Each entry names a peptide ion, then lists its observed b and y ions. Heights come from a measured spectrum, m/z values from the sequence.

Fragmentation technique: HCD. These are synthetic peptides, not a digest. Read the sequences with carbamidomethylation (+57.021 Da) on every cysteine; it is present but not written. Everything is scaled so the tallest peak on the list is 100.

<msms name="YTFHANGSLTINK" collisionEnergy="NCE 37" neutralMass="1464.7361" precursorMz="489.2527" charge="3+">
<MZ>261.156 475.287 147.113 374.240 527.786 917.505 588.372 846.468 620.283 549.246 265.118 791.347 732.425 275.126 675.404 734.326 878.379 1054.564 367.666 601.320 651.844 991.463</MZ>
<i>100 43 33 25 19 19 12 12 10 9 7 7 6 4 4 4 4 4 2 2 2 2</i>
<label>"y2" "y4" "y1" "y3" "y10^2+" "y9" "y5" "y8" "b5" "b4" "b2" "b7" "y7" "b4^2+" "y6" "b6" "b8" "y10" "b6^2+" "y11^2+" "y12^2+" "b9"</label>
</msms>

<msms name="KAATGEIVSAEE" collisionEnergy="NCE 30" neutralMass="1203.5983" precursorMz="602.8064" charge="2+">
<MZ>770.441 148.060 928.510 671.372 1057.552 857.473 277.103 558.288 435.172 429.240 385.724</MZ>
<i>100 74 74 64 48 47 35 35 23 21 6</i>
<label>"b8" "y1" "b10" "b7" "b11" "b9" "y2" "b6" "y4" "b9^2+" "b8^2+"</label>
</msms>

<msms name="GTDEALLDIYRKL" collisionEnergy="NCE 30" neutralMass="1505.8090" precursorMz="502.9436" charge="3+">
<MZ>159.076 807.472 579.361 920.556 692.445 132.102 460.782 346.726 517.324 552.842 674.877 416.298 404.240 274.103 260.197</MZ>
<i>100 99 69 65 47 33 33 29 28 23 22 20 19 15 13</i>
<label>"b2" "y6" "y4" "y7" "y5" "y1" "y7^2+" "y5^2+" "y8^2+" "y9^2+" "y11^2+" "y3" "y6^2+" "b3" "y2"</label>
</msms>

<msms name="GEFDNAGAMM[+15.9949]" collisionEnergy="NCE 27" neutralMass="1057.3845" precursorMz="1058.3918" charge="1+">
<MZ>297.094 425.152 166.053 496.189 762.305 634.247 893.346 368.131 610.232 691.268 334.140 187.071 449.167 563.210 725.259 872.328</MZ>
<i>100 58 52 48 43 41 22 19 17 13 10 9 9 6 6 6</i>
<label>"y2" "y4" "y1" "y5" "b8" "b6" "b9" "y3" "y6" "b7" "b3" "b2" "b4" "b5" "y7" "y8"</label>
</msms>

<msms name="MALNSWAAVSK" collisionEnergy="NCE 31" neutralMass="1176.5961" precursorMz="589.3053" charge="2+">
<MZ>203.085 862.442 975.526 748.399 234.145 661.367 475.287 1046.563 316.169 333.213 404.250 845.397 147.113 430.212 488.267 517.244 431.725</MZ>
<i>100 79 68 59 44 44 38 32 22 21 21 15 9 6 5 2 1</i>
<label>"b2" "y8" "y9" "y7" "y2" "y6" "y5" "y10" "b3" "y3" "y4" "b8" "y1" "b4" "y9^2+" "b5" "y8^2+"</label>
</msms>

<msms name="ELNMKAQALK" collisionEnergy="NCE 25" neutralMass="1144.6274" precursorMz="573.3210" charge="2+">
<MZ>452.258 508.800 147.113 903.508 530.330 658.425 357.177 789.465 999.529 243.134 260.197 886.445 331.234 459.293 687.349 815.408 488.217 443.726 616.312 395.236 500.268</MZ>
<i>100 65 64 55 53 48 35 30 27 26 25 20 16 13 8 7 6 4 4 3 2</i>
<label>"y8^2+" "y9^2+" "y1" "y8" "y5" "y6" "b3" "y7" "b9" "b2" "y2" "b8" "y3" "y4" "b6" "b7" "b4" "b8^2+" "b5" "y7^2+" "b9^2+"</label>
</msms>

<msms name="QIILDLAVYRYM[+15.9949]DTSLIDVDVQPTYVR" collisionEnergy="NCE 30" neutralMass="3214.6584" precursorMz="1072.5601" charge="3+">
<MZ>635.351 242.150 977.505 1191.600 862.478 763.410 1076.573 175.119 355.234 1304.684 1374.681 583.345 1175.573 1260.626 1317.168 318.179 767.466</MZ>
<i>100 95 75 75 70 55 50 45 35 35 25 20 20 20 10 5 5</i>
<label>"y5" "b2" "y8" "y10" "y7" "y6" "y9" "y1" "b3" "y11" "y23^2+" "b5" "y19^2+" "y21^2+" "y22^2+" "y5^2+" "b7"</label>
</msms>

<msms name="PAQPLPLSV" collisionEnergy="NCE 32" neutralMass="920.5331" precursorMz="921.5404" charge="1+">
<MZ>297.156 415.255 507.293 394.208 625.392 169.097 717.429 205.118 528.339 604.345 753.451 804.461 318.202</MZ>
<i>100 78 46 37 31 8 6 4 4 4 3 3 2</i>
<label>"b3" "y4" "b5" "b4" "y6" "b2" "b7" "y2" "y5" "b6" "y7" "b8" "y3"</label>
</msms>

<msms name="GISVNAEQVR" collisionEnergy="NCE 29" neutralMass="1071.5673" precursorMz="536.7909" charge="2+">
<MZ>716.369 902.469 602.326 171.113 815.437 531.289 258.145 402.246 175.119 274.187 358.688 408.222 451.738</MZ>
<i>100 73 32 25 25 21 16 9 8 4 4 4 2</i>
<label>"y6" "y8" "y5" "b2" "y7" "y4" "b3" "y3" "y1" "y2" "y6^2+" "y7^2+" "y8^2+"</label>
</msms>

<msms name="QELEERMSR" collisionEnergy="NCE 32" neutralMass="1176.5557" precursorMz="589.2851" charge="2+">
<MZ>460.735 175.119 339.671 258.108 275.150 393.191 1003.451 549.293 678.335 262.151 525.256 920.462 371.193 502.229 500.235 785.379 404.193 807.378 629.278 916.419</MZ>
<i>100 70 64 33 30 28 22 21 17 15 15 11 9 8 7 7 6 5 3 3</i>
<label>"y7^2+" "y1" "y5^2+" "b2" "y4^2+" "y3" "b8" "y4" "y5" "y2" "y8^2+" "y7" "b3" "b8^2+" "b4" "b6" "y6^2+" "y6" "b5" "b7"</label>
</msms>

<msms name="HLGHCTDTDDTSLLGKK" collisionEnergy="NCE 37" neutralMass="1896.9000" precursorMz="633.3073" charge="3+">
<MZ>411.172 147.113 445.231 251.150 332.229 576.722 976.531 303.134 445.313 645.429 746.477 519.209 1077.579 821.336 223.119 558.397 861.504 275.208 1192.606 308.172 353.658</MZ>
<i>100 72 71 64 61 52 42 39 39 35 23 22 20 19 18 17 17 16 15 11 11</i>
<label>"b7^2+" "y1" "b4" "b2" "y3" "b10^2+" "y9" "b5^2+" "y4" "y6" "y7" "b9^2+" "y10" "b7" "b4^2+" "y5" "y8" "y2" "y11" "b3" "b6^2+"</label>
</msms>

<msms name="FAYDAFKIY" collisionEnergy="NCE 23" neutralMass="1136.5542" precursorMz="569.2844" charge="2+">
<MZ>919.456 219.113 182.081 956.488 756.393 460.232 641.366 843.404 990.493 570.329 295.165 497.203 382.176 423.260 568.240 715.309 478.747 422.205</MZ>
<i>100 63 44 41 35 27 21 19 18 16 15 12 11 10 9 8 7 3</i>
<label>"y7" "b2" "y1" "b8" "y6" "y7^2+" "y5" "b7" "y8" "y4" "y2" "b4" "b3" "y3" "b5" "b6" "b8^2+" "b7^2+"</label>
</msms>